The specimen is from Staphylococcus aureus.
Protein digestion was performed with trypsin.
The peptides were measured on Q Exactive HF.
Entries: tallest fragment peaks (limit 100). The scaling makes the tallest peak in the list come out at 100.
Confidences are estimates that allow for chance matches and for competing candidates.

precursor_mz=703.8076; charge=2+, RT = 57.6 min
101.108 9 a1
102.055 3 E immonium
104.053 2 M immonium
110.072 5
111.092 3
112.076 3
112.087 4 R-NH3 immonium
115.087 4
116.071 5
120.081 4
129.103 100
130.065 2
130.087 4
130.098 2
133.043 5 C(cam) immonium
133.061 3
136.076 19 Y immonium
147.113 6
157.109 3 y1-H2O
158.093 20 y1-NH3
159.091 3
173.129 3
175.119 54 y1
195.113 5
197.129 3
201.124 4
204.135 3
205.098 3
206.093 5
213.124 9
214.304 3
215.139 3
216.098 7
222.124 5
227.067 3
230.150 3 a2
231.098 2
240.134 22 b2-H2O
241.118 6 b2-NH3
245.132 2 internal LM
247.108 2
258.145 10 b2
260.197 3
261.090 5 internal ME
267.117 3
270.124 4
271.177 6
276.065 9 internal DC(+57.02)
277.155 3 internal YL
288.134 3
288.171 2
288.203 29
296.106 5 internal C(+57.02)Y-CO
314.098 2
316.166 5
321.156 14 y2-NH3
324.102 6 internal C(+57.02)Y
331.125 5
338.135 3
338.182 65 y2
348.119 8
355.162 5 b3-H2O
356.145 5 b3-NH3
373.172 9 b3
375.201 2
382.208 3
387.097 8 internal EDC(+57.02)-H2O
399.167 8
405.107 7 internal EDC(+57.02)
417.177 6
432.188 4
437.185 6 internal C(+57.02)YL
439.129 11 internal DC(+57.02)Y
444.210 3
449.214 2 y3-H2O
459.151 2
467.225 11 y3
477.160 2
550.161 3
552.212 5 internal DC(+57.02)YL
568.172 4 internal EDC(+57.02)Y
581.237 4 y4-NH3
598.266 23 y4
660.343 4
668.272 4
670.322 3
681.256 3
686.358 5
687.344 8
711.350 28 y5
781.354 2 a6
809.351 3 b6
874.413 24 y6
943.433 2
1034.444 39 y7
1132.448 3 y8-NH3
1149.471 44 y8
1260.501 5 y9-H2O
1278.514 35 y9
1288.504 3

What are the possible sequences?
1. KEDC(+57.02)YLMEYR (secure, 99%)